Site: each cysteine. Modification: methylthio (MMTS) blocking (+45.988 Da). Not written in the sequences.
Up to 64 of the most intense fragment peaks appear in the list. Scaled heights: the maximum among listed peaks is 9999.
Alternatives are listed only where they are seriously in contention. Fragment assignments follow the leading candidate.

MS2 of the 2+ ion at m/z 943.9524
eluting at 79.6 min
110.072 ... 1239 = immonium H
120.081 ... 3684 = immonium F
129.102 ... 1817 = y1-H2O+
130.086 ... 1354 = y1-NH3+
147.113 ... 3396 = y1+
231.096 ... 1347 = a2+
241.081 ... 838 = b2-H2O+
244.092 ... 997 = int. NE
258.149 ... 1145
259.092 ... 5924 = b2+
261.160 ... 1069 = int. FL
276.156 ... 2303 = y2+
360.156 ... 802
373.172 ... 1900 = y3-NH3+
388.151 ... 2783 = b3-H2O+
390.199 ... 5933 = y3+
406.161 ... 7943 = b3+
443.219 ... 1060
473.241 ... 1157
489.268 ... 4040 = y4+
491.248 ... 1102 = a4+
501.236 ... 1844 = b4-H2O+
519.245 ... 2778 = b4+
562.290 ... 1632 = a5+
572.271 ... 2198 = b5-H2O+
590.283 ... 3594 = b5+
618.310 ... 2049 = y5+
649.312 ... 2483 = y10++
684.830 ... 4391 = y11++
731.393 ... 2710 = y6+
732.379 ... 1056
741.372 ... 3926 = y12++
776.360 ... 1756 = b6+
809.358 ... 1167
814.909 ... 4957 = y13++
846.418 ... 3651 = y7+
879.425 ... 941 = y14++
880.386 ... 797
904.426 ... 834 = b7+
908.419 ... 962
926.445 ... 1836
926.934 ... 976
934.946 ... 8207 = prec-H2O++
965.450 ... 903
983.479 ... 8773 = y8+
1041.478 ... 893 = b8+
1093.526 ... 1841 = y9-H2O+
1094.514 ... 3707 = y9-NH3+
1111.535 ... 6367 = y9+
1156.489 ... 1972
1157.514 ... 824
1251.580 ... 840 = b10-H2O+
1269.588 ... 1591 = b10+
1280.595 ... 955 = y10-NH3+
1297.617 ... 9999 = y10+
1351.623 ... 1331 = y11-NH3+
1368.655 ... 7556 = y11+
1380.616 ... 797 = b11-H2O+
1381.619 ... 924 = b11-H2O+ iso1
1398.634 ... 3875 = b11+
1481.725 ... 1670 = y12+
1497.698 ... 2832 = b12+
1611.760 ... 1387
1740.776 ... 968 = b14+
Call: EEFLAWQHDLEVNEK
Assignment confidence: firm
Modified residues: none | Chemical formula: C85H123N21O28 | Error: +3.0 ppm | Cleavages seen: 14 of 14 | From protein: 5'-AMP-activated protein kinase subunit beta-1 (Prkab1, P80386) | Location: 58-72 | Taxon: Rattus norvegicus | Precursor neutral mass: 1885.890 Da | Residues the ladder does not order: none

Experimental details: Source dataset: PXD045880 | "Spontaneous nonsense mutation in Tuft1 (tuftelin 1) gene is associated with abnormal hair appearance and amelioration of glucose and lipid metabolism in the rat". The sample was obtained from Rattus norvegicus. The sample: strain: BXH6 recombinant inbred; material: liver; genotype: wild type. Digestion protease: trypsin. These are HCD spectra acquired on Orbitrap Exploris 480.